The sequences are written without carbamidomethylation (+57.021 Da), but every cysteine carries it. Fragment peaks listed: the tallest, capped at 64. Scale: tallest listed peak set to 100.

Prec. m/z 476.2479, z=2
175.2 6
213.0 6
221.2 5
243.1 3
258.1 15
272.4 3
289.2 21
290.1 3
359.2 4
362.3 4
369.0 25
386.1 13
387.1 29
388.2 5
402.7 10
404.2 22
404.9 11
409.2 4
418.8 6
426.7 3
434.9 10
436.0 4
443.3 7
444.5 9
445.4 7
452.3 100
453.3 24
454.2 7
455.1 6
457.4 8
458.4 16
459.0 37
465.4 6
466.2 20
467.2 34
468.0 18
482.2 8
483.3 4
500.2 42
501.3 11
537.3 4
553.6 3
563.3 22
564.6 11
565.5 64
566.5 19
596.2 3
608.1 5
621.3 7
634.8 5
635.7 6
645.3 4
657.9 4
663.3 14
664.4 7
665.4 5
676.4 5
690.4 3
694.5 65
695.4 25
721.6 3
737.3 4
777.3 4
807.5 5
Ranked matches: {"SGLELYNR": "confident"}
Mods: none
Theoretical neutral mass: 950.4821 Da
Precursor mass error: -0.9 ppm
Bond coverage: 6 of 7
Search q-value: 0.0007
Protein: Dipeptidyl peptidase 3 (LEL_01688, A0A168KTS5)
Residues the ladder does not order: S1-G2
Peak annotations:
175.2 6 y1
213.0 6 ?
221.2 5 ?
243.1 3 ?
258.1 15 b3
272.4 3 ?
289.2 21 y2
290.1 3 ?
359.2 4 ?
362.3 4 ?
369.0 25 ?
386.1 13 ?
387.1 29 b4
388.2 5 b4 13C
402.7 10 ?
404.2 22 y6²⁺
404.9 11 ?
409.2 4 ?
418.8 6 ?
426.7 3 ?
434.9 10 ?
436.0 4 ?
443.3 7 ?
444.5 9 ?
445.4 7 ?
452.3 100 y3
453.3 24 y3 13C
454.2 7 ?
455.1 6 ?
457.4 8 ?
458.4 16 ?
459.0 37 ?
465.4 6 ?
466.2 20 ?
467.2 34 parent-H2O²⁺
468.0 18 ?
482.2 8 b5-H2O
483.3 4 ?
500.2 42 b5
501.3 11 b5 13C
537.3 4 ?
553.6 3 ?
563.3 22 ?
564.6 11 ?
565.5 64 y4
566.5 19 y4 13C
596.2 3 ?
608.1 5 ?
621.3 7 ?
634.8 5 ?
635.7 6 ?
645.3 4 b6-H2O
657.9 4 ?
663.3 14 b6
664.4 7 b6 13C
665.4 5 ?
676.4 5 y5-H2O
690.4 3 ?
694.5 65 y5
695.4 25 y5 13C
721.6 3 ?
737.3 4 ?
777.3 4 b7
807.5 5 y6

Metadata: Protease for the digest: trypsin. Measured on LTQ Orbitrap. Fragment m/z values are accurate only to about 0.5.